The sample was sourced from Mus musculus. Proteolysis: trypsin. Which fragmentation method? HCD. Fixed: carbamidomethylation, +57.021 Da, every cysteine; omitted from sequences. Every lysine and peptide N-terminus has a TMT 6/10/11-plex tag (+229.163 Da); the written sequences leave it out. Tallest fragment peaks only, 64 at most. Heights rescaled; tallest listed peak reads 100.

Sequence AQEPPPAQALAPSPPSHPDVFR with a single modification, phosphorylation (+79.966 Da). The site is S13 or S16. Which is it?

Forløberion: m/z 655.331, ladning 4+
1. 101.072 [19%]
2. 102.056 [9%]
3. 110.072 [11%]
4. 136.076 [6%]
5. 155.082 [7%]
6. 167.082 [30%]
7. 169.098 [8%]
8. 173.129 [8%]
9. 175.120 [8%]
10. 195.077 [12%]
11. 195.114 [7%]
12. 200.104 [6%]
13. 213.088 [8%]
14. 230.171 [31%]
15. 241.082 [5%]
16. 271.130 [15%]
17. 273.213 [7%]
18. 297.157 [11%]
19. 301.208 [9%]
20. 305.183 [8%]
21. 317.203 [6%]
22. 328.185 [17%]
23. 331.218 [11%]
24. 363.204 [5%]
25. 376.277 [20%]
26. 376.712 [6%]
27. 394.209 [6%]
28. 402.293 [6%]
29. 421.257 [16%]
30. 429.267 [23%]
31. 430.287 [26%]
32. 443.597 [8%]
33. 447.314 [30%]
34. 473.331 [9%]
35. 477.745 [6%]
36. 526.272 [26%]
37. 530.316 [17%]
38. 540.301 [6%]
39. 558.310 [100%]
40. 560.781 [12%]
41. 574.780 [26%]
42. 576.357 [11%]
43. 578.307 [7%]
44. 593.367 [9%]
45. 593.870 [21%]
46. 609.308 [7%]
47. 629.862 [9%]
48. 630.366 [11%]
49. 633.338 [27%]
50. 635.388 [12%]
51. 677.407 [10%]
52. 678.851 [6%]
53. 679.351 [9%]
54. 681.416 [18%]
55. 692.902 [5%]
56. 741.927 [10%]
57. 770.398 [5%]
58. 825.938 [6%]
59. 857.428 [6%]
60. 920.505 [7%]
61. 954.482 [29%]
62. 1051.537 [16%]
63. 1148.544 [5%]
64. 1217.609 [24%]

Modification site S13, peptide AQEPPPAQALAPS(+79.97)PPSHPDVFR. ion(s): y9^2+ at 526.272, y8 at 954.482 and y9 at 1051.537 | fits: S13 | does not fit: S16.

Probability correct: 99%
What each peak is: 558.310 -> b3; 230.171 -> cleaved tag; 954.482 -> y8; 633.338 -> y5; 526.272 -> y9^2+; 1217.609 -> y11-H3PO4; 429.267 -> b2; 101.072 -> immonium Q; 530.316 -> a3; 1051.537 -> y9; 421.257 -> y3; 560.781 -> y10-H3PO4^2+; 110.072 -> immonium H; 297.157 -> internal PAQ; 102.056 -> immonium E; 301.208 -> b1; 169.098 -> internal PA; 175.120 -> y1; 213.088 -> internal PD; 273.213 -> a1; 920.505 -> b7; 195.114 -> internal PP; 609.308 -> y11-H3PO4^2+; 477.745 -> y8^2+; 200.104 -> internal AQ; 857.428 -> y7; 540.301 -> b3-H2O; 394.209 -> internal PPAQ; 363.204 -> internal PPPA; 770.398 -> y6